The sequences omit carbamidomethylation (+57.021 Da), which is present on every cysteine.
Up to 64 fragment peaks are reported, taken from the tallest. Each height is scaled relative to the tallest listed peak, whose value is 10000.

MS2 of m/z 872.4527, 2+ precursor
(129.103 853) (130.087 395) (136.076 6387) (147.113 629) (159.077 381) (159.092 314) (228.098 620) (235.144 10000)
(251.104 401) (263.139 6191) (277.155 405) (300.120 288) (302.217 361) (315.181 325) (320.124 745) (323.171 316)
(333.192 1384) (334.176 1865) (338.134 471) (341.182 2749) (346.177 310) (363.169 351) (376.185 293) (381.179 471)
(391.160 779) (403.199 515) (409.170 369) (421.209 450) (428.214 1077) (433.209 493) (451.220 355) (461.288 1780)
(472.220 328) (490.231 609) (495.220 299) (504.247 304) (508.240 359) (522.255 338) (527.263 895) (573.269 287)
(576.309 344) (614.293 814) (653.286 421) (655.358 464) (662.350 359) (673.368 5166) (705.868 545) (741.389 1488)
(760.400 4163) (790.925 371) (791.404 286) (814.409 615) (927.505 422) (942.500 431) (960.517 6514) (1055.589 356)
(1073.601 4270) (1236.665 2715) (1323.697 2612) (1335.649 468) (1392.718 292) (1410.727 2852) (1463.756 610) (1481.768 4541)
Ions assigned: 147.113 = y1, 333.192 = y2, 461.288 = y3, 576.309 = y4, 673.368 = y5, 760.400 = y6, 960.517 = y8, 1073.601 = y9, 1236.665 = y10, 1323.697 = y11, 662.350 = y11^2, 1410.727 = y12, 705.868 = y12^2, 1481.768 = y13, 741.389 = y13^2, 790.925 = y14^2, 263.139 = b2, 334.176 = b3, 421.209 = b4, 508.240 = b5, 129.103 = y1-H2O, 130.087 = y1-NH3, 315.181 = y2-H2O, 655.358 = y5-H2O, 942.500 = y8-H2O, 1055.589 = y9-H2O, 1392.718 = y12-H2O, 1463.756 = y13-H2O, 403.199 = b4-H2O, 490.231 = b5-H2O, 235.144 = a2, 159.077 = int AS, 251.104 = int SY, 277.155 = int YL, 300.120 = int SPD, 320.124 = int SSY-H2O, 338.134 = int SSY, 341.182 = int PDK, 409.170 = int ASSY, 428.214 = int SPDK, 451.220 = int SSYL, 527.263 = int PDKW, 136.076 = immonium Y, 159.092 = immonium W
Peptide matches:
* YVASSYLSLSPDKWK (prob. 0.99)
Calculated mass: 1742.8879 Da
Mass error: +1.7 ppm
Share of listed intensity explained: 90%
Backbone bonds with an ion: 13 of 14
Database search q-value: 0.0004

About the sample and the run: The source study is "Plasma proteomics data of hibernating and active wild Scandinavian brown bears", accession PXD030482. Species sampled: Ursus arctos arctos. Experimental condition: material: blood plasma (EDTA); extract: 50K MWCO filter permeate. The proteins had been digested by trypsin. The instrument in this experiment was Q Exactive HF; ions were fragmented by HCD.